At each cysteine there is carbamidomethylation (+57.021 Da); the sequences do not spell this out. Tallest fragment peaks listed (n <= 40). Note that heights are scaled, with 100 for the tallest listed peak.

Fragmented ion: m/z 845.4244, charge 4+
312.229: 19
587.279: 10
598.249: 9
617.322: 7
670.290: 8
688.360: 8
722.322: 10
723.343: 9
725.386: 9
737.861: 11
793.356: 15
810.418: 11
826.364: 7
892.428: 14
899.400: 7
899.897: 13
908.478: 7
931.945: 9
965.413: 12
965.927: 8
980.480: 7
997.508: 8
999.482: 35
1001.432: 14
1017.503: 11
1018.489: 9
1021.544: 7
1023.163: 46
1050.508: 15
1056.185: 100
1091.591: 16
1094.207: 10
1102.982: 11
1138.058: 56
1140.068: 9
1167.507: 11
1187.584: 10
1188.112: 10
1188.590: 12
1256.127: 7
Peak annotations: 617.322 is y_5, 688.360 is y_6, 931.945 is y_16 2+, 1138.058 is y_20 2+, 1187.584 is y_21 2+, 1256.127 is y_22 2+, 980.480 is y_26 3+, 999.482 is y_27 3+, 1023.163 is y_28 3+, 1056.185 is y_29 3+, 312.229 is b_3
Best candidate: VIVAGAENNHVPALMGWDRTDTLTEAIEEAR
Probability correct: 90%
Formula: C145H232N42O49S; Calculated monoisotopic mass: 3377.6674 Da; Mass error: +0.3 ppm

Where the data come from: This one is from Myxococcus xanthus. Experimental condition: material: cells; treatment: biotin 100 µM and cephalexin 35 µg/ml; time: 4 h; medium: 1% CTT liquid medium; extract: streptavidin enrichment of biotinylated proteins, on-bead tryptic digest. Digestion protease: trypsin. Data were collected with HCD fragmentation on Orbitrap Exploris 480.